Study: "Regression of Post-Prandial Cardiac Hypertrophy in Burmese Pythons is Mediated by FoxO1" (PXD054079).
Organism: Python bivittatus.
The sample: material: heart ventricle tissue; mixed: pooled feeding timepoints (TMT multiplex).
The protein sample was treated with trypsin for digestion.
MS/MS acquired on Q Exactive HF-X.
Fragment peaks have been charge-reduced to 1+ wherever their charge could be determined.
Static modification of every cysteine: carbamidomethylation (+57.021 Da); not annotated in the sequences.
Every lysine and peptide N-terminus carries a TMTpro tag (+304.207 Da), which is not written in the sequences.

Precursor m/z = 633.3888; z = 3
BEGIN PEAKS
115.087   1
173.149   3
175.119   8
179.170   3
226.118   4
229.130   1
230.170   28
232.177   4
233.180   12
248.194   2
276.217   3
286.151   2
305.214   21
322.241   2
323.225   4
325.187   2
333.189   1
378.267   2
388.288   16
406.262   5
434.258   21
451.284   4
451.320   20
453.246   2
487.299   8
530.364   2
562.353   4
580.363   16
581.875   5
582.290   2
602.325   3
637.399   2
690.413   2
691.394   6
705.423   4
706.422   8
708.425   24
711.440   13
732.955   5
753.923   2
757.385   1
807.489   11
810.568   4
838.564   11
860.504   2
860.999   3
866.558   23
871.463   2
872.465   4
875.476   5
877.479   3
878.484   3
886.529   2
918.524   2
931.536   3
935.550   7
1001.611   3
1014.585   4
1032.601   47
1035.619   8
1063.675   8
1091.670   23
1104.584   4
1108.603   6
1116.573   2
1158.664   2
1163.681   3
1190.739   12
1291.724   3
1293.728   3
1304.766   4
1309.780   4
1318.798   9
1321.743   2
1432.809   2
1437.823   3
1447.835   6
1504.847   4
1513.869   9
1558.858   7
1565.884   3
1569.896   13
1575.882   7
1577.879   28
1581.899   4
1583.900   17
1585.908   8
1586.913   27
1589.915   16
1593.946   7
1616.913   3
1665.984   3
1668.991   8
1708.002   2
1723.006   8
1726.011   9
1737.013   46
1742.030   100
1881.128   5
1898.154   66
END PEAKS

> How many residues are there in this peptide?
The peptide is 8 residues long.

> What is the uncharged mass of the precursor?
With 1.00728 as the proton mass, (m/z − 1.00728) × 3 = 1897.145 Da.

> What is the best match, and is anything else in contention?
EKPQVQEK [high, 99%]

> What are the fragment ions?
451.320 y1 | 580.363 y2 | 708.425 y3 | 807.489 y4 | 935.550 y5 | 1032.601 y6 | 732.955 y7++ | 434.258 b1 | 866.558 b2 | 1091.670 b4 | 1190.739 b5 | 1318.798 b6 | 1447.835 b7 | 562.353 y2-H2O | 690.413 y3-H2O | 691.394 y3-NH3 | 918.524 y5-NH3 | 1014.585 y6-H2O | 406.262 a1 | 838.564 a2 | 1063.675 a4 | 1898.154 parent | 325.187 int(PQV) | 453.246 int(PQVQ) | 582.290 int(PQVQE) | 305.214 cleaved tag

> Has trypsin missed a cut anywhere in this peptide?
No site was missed.

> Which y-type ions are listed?
y1, y2, y3, y4, y5, y6 and y7.